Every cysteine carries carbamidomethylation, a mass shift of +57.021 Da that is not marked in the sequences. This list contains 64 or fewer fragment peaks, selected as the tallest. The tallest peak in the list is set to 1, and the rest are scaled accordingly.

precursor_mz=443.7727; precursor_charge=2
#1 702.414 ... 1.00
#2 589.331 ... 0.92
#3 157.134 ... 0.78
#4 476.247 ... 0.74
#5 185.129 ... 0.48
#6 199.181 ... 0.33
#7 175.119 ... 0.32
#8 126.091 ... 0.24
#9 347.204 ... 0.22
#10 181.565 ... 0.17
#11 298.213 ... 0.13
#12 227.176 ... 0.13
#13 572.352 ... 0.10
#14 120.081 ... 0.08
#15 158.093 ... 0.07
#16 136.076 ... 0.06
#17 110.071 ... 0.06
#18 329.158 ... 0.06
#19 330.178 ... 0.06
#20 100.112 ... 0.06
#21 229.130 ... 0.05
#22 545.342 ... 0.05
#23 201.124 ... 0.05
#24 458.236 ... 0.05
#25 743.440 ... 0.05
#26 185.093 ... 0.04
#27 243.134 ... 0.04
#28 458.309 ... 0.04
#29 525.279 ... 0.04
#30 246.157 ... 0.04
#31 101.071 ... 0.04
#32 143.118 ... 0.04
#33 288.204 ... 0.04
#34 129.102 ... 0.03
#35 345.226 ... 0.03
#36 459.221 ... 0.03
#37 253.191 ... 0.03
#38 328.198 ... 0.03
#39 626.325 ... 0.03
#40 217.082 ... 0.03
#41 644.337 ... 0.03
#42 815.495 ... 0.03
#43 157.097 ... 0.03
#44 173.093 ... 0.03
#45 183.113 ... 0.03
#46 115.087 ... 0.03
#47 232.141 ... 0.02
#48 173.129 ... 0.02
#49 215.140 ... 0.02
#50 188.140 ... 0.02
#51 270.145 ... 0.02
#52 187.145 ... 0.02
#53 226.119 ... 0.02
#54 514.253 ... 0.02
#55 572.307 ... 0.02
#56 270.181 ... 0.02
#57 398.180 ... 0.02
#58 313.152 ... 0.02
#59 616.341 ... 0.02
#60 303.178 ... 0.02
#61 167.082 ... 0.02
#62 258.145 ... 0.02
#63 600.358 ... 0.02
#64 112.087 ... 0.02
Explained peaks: y1 +R 175.119; y2 +A 246.157; y3 +T 347.204; y4 +E 476.247; y5 +I 589.331; y6 +L 702.414; y7 +L 815.495; b2 +AL 185.129; b3 +L 298.213; y1-NH3 158.093; y2-NH3 229.130; y3-NH3 330.178; y4-H2O 458.236; y4-NH3 459.221; y5-NH3 572.307; a2 157.134; int TA 173.093; int LL-CO 199.181; int IE-CO 215.140; int LL 227.176; int IE 243.134; immonium R-NH3 112.087
Possible sequences:
1) ALLIETAR	0.99
Explained intensity: 75%; Cleavages seen: 7 of 7; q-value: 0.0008; Source protein: Translocation protein SEC72 (SEC72, P39742); Protein positions: 178-185; Order not shown by the fragments: none

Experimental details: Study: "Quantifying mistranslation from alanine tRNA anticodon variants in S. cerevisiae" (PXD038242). The sample derives from Saccharomyces cerevisiae. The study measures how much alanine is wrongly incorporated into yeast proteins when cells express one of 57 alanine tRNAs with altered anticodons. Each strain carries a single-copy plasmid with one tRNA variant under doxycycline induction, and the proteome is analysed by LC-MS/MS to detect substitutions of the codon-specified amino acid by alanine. Sample conditions: material: cells; medium: medium lacking leucine and uracil. Digestion enzyme: trypsin. Instrument used: Orbitrap Eclipse. Fragmentation used: HCD.